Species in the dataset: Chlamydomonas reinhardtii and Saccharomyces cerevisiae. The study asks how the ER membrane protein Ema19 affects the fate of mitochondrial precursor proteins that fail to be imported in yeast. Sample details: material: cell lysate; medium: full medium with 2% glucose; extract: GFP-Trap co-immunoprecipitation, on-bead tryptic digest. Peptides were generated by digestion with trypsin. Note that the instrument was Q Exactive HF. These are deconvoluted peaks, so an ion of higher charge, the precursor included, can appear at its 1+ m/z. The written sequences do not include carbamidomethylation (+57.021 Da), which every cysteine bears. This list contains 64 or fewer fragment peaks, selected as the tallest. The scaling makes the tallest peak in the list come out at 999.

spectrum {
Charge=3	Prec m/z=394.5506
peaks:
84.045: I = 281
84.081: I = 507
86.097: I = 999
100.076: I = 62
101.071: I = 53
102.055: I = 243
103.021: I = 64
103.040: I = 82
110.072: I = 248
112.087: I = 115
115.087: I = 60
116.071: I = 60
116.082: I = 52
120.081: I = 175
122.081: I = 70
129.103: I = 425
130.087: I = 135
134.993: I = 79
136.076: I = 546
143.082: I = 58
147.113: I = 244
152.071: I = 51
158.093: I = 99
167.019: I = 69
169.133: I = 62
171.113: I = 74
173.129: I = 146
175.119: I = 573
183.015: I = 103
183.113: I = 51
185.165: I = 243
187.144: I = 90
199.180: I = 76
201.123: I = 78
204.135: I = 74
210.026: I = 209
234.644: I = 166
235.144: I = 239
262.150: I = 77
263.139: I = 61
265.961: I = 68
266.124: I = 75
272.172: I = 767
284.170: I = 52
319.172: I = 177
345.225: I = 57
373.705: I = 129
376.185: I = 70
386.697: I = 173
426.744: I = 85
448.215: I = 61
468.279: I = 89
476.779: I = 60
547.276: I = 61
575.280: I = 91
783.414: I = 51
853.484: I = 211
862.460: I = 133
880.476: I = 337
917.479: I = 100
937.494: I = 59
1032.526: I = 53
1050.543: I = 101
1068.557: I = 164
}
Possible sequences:
#1 ISTPVTDHRR 0.99
Mods: none
Chemical formula: C49H84N18O16
Theoretical neutral mass: 1180.6313 Da
Bonds covered: 5 of 9
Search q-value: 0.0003
From protein: Protein ORM2 (ORM2, Q06144)
Residues: 34-43
Measured neutral mass: 1180.630 Da
Stretches of unproven order: P4-D7, H8-R9
Marked peaks: imm. L/I (86.10), imm. H (110.07), imm. R-NH3 (112.09), y1-NH3 (158.09), a2 (173.13), y1 (175.12), b2-H2O (183.11), b2 (201.12), y3++ (234.64), y3 (468.28), y7-H2O (862.46), y7 (880.48), y9-H2O (1050.54), y9 (1068.56)